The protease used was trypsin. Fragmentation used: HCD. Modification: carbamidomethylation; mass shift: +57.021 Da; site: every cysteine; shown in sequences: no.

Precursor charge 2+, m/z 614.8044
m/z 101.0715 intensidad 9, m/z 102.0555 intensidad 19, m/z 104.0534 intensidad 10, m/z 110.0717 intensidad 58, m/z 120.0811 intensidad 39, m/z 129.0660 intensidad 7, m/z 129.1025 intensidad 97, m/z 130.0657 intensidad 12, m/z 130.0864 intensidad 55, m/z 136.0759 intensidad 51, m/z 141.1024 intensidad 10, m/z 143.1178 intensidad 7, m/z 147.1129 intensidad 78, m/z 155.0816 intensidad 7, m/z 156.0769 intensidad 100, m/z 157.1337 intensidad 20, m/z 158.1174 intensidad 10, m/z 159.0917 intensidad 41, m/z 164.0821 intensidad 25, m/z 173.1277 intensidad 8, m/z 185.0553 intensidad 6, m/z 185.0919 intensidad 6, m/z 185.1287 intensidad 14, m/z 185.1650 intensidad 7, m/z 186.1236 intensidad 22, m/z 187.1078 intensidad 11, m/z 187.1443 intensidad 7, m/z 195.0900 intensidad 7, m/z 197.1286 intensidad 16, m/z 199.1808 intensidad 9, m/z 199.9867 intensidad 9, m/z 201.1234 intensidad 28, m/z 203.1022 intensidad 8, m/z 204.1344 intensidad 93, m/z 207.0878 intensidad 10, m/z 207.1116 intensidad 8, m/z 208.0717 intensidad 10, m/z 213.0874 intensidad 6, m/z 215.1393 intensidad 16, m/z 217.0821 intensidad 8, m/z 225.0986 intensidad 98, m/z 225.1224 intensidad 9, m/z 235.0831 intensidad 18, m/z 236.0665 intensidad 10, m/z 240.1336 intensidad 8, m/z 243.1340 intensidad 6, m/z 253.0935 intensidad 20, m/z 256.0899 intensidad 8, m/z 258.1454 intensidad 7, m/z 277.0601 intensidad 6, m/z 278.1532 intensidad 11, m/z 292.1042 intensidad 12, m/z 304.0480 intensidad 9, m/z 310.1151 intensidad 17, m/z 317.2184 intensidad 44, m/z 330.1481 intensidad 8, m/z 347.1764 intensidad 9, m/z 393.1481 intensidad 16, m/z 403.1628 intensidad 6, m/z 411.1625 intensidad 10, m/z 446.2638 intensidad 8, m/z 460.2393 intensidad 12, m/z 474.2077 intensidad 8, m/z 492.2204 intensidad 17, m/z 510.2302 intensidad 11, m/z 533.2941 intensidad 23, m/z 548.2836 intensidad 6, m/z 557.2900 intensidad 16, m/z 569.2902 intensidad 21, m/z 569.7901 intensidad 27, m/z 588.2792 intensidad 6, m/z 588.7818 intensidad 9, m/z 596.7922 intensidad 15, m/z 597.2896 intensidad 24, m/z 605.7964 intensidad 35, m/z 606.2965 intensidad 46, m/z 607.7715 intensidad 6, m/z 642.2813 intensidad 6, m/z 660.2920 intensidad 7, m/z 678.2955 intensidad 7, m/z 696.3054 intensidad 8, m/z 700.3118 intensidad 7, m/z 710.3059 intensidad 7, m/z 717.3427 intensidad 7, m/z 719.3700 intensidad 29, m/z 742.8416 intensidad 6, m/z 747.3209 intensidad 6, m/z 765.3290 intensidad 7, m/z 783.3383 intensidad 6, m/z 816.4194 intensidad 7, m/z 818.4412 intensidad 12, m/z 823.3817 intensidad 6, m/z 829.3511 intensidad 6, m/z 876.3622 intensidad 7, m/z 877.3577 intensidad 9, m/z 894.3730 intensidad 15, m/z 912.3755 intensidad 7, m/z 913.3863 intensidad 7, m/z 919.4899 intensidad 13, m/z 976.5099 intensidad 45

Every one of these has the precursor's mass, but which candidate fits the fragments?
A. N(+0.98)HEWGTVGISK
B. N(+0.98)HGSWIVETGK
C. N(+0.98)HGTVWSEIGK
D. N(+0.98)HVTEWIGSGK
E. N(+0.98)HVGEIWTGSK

Pick C, N(+0.98)HGTVWSEIGK. b and y ions that find a matching peak: 4 for A, 10 for B, 16 for C, 5 for D and 4 for E.

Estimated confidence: 0.99
Ions assigned: 102.0555: imm E, 110.0717: imm H, 129.1025: y1-H2O, 130.0864: y1-NH3, 147.1129: y1, 159.0917: imm W, 173.1277: internal-TV-CO, 186.1236: y2-H2O, 187.1078: y2-NH3, 201.1234: internal-TV, 204.1344: y2, 215.1393: internal-EI-CO, 217.0821: internal-SE, 225.0986: a2, 225.1224: internal-EI-H2O, 235.0831: b2-H2O, 236.0665: b2-NH3, 243.1340: internal-EI, 253.0935: b2, 258.1454: y5-H2O++, 292.1042: b3-H2O, 310.1151: b3, 317.2184: y3, 393.1481: b4-H2O, 403.1628: internal-WSE, 411.1625: b4, 446.2638: y4, 492.2204: b5-H2O, 510.2302: b5, 533.2941: y5, 548.2836: y10-H2O++, 557.2900: y10++, 605.7964: p-H2O++, 606.2965: p-H2O++ M+1, 678.2955: b6-H2O, 696.3054: b6, 719.3700: y6, 765.3290: b7-H2O, 783.3383: b7, 818.4412: y7, 894.3730: b8-H2O, 919.4899: y8, 976.5099: y9